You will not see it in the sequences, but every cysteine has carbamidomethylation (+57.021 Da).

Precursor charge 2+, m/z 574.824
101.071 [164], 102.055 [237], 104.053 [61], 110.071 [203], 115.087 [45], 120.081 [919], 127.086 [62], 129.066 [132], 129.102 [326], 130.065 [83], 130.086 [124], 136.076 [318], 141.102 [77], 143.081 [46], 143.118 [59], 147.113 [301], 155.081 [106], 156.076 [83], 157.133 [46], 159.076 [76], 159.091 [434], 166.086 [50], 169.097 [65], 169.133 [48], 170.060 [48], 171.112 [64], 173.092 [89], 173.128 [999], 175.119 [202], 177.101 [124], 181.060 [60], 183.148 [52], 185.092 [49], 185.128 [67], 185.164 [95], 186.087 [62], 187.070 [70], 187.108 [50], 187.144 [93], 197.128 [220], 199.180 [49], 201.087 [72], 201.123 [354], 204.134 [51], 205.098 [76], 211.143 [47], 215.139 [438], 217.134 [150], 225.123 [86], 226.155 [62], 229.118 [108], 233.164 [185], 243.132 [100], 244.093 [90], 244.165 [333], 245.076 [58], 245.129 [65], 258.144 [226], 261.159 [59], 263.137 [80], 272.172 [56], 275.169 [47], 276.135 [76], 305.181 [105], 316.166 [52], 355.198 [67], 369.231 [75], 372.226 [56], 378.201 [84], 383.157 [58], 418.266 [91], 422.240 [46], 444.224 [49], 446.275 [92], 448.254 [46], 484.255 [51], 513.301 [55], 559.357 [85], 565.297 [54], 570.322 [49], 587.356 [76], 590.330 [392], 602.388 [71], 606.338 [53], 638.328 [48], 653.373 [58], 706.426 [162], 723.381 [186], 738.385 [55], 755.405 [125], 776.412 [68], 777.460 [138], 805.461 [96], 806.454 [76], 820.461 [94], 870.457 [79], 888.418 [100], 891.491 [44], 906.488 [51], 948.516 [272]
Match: SLGASMALLTGK
Confidence: 99%
Modifications: none; Formula: C49H89N13O16S; Calculated mass: 1147.6271 Da; Explained intensity: 25%; Cleavages seen: 8 of 11; Precursor neutral mass: 1147.633 Da; Specificity: one end was not made by the enzyme; Stretches of unproven order: S1-L2, S5-M6, A7-L8
Fragment ions:
104.053,imm M
129.102,y1-H2O
130.086,y1-NH3
147.113,y1
173.128,a2
187.108,y2-NH3
201.123,b2
204.134,y2
258.144,b3
305.181,y3
316.166,int MAL
418.266,y4
602.388,y6
820.461,y8
891.491,y9
948.516,y10

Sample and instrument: The sample originates from Arabidopsis thaliana. Sample conditions: material: anthers; time: flower stage 12-15; genotype: QQS overexpression (35S:QQS-Flag); extract: anti-FLAG immunoprecipitation. Digestion of the proteins employed trypsin. For these measurements the instrument was LTQ and fragmentation was done by HCD.